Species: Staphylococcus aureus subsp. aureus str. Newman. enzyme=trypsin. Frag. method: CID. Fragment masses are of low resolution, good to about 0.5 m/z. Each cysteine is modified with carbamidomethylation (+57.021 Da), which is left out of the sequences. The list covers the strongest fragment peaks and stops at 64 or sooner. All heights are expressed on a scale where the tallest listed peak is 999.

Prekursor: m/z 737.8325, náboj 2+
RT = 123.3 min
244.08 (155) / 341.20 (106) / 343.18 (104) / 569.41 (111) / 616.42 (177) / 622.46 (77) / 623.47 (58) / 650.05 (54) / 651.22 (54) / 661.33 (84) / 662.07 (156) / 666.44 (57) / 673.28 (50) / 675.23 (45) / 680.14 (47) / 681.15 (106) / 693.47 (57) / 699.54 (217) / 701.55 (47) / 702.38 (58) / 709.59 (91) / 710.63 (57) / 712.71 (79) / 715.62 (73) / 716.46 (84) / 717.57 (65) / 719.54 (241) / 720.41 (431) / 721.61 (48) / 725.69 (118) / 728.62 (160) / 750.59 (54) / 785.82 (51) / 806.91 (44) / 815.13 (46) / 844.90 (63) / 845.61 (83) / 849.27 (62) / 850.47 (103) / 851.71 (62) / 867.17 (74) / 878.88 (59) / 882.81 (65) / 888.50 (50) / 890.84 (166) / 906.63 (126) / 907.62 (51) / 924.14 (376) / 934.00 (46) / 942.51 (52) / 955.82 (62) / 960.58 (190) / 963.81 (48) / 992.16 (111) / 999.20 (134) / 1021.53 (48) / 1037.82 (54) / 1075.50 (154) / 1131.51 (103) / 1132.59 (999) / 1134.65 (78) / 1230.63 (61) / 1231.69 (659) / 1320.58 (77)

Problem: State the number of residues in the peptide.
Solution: The peptide is 12 residues long.

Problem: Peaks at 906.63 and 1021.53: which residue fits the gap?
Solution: Taking the difference yields 114.90, in agreement with aspartate (D), residue mass 115.03.

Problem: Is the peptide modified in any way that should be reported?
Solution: Affirmative: a heavy SILAC label on K12.

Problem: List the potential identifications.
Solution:
- DQVGDDEFDLWK[+8.0142], probability 99%

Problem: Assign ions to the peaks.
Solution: 341.20 -> y2; 569.41 -> y4; 716.46 -> y5; 845.61 -> y6; 960.58 -> y7; 1075.50 -> y8; 1132.59 -> y9; 1231.69 -> y10; 616.42 -> y10++; 244.08 -> b2; 343.18 -> b3; 906.63 -> b8; 1021.53 -> b9; 1134.65 -> b10; 1320.58 -> b11; 699.54 -> y5-NH3; 942.51 -> y7-H2O; 888.50 -> b8-H2O; 907.62 -> b8 iso1

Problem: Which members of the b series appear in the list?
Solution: b2, b3, b8, b9, b10 and b11.

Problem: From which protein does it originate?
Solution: Lysine--tRNA ligase (lysS, Q53638), residues 95 to 106 (not unique: other genes encoding it, 2).